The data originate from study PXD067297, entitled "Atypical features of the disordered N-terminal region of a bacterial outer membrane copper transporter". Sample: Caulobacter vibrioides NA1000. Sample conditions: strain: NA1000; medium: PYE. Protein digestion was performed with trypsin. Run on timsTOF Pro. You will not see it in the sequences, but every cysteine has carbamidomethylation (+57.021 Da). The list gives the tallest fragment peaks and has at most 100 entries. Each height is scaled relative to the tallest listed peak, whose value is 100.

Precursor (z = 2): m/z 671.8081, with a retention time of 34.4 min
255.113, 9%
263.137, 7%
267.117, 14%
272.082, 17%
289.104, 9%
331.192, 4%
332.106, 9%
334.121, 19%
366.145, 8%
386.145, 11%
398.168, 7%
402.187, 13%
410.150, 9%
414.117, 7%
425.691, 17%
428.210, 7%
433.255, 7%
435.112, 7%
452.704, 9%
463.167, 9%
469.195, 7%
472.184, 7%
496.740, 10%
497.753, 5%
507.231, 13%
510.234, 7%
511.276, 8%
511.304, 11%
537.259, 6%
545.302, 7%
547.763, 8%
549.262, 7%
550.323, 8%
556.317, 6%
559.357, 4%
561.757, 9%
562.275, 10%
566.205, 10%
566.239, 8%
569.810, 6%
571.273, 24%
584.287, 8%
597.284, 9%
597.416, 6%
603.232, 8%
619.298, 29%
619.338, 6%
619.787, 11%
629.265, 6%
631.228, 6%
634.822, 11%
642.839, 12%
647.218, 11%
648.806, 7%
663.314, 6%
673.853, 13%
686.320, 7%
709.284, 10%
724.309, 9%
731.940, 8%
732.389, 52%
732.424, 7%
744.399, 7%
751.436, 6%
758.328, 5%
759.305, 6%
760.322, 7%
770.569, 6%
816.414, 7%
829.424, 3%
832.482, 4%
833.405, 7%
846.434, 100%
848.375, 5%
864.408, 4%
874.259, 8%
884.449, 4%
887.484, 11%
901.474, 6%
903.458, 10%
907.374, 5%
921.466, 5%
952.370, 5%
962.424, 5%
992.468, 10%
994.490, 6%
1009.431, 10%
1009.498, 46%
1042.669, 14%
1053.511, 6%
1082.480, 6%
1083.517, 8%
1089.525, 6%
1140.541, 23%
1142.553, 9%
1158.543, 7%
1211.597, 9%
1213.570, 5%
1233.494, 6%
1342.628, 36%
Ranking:
- MAMYNLDESIR | high
Modifications: none | Calculated mass: 1341.6057 Da | Precursor mass error: -3.0 ppm | From protein: Isocitrate dehydrogenase [NADP] (CCNA_02607, A0A0H3C9I5) | Species: Caulobacter vibrioides | Measured neutral mass: 1341.602 Da | Order taken from the database: M1-A2, D7-R11
Fragment annotation: b3 = 334.121, y8-NH3(2+) = 496.740, y9-H2O(2+) = 561.757, y10-H2O(2+) = 597.284, y5 = 619.298, b6 = 724.309, y6 = 732.389, y7 = 846.434, y8-NH3 = 992.468, y8 = 1009.498, y9 = 1140.541